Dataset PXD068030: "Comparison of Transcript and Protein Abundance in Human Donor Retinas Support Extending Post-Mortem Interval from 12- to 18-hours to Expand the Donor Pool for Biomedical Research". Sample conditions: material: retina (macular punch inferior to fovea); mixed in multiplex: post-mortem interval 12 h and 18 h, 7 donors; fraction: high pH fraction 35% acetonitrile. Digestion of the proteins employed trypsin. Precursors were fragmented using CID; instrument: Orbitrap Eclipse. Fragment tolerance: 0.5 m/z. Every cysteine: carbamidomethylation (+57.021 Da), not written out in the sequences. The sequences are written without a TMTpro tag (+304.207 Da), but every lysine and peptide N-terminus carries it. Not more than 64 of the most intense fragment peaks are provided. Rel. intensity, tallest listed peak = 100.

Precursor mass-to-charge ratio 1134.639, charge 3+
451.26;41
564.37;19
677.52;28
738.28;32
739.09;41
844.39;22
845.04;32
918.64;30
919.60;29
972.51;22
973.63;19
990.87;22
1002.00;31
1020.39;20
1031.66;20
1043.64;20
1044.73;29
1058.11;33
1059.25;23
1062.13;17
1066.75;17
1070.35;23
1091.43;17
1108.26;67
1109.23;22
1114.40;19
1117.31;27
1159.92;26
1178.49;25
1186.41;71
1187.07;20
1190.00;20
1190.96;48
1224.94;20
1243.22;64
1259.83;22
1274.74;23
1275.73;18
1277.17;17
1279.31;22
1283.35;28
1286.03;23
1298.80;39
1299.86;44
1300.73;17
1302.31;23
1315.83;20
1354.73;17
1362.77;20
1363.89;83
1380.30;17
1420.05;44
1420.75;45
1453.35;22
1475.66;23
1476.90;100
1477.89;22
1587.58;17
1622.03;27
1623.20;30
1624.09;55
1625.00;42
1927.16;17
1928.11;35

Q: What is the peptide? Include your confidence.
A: MEYEWKPDEQGLQQILQLLK
Certainty: high
Other possibilities: none found

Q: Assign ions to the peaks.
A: y1 at 451.26, y2 at 564.37, y3 at 677.52, y5 at 918.64, y6 at 1031.66, y7 at 1159.92, y14 at 1927.16, b5 at 1043.64, b6 at 1475.66, b6++ at 738.28, b8++ at 844.39, b12++ at 1058.11, b14++ at 1186.41, b18++ at 1420.05